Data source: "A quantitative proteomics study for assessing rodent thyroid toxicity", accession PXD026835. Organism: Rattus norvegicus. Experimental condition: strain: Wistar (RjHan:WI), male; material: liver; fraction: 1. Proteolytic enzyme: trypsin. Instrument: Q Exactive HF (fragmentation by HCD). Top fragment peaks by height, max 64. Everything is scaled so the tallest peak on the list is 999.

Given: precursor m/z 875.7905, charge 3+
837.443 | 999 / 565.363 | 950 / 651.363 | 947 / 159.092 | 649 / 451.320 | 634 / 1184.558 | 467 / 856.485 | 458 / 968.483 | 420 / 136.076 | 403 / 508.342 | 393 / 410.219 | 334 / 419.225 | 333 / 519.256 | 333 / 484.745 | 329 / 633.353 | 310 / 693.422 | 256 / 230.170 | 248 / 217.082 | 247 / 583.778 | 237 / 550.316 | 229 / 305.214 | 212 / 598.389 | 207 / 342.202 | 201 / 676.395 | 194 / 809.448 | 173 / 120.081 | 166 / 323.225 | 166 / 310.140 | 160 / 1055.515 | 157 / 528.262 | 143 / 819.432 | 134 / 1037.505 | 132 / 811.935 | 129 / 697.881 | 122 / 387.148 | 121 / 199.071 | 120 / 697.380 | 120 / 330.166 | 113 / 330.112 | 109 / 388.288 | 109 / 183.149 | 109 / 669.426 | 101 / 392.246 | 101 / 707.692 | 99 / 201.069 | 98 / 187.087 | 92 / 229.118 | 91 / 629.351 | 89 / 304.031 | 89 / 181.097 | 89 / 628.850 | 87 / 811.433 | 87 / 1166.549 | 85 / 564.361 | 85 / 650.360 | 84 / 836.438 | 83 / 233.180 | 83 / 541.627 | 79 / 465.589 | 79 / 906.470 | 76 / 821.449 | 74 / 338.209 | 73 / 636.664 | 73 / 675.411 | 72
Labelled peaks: [(451.320, "y1"), (508.342, "y2"), (565.363, "y3"), (693.422, "y4"), (856.485, "y5"), (392.246, "b1"), (550.316, "b3"), (651.363, "b4"), (837.443, "b5"), (968.483, "b6"), (1055.515, "b7"), (1184.558, "b8"), (675.411, "y4-H2O"), (676.395, "y4-NH3"), (633.353, "b4-H2O"), (819.432, "b5-H2O"), (1037.505, "b7-H2O"), (1166.549, "b8-H2O"), (809.448, "a5"), (199.071, "SE-H2O internal"), (217.082, "SE internal"), (229.118, "LD internal"), (330.166, "SEI internal"), (342.202, "ILD internal"), (136.076, "Y immonium"), (159.092, "W immonium"), (305.214, "whole tag")]
Ranked matches:
1) [TMTpro]-SGTTWMSEILDMIYQGGK[TMTpro], probability 0.99
Modified residues: a TMTpro tag on the N-terminus and a TMTpro tag on K18
Formula: C104[13C]14H187N23[15N]4O35S2
Mass error: +0.8 ppm
Explained intensity: 64%
Backbone bonds with an ion: 12 of 17
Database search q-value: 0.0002
Protein match: Sulfotransferase 1A1 (Sult1a1, P17988)
Observed mass: 2624.350 Da
Order not shown by the fragments: G2-T3, I9-I13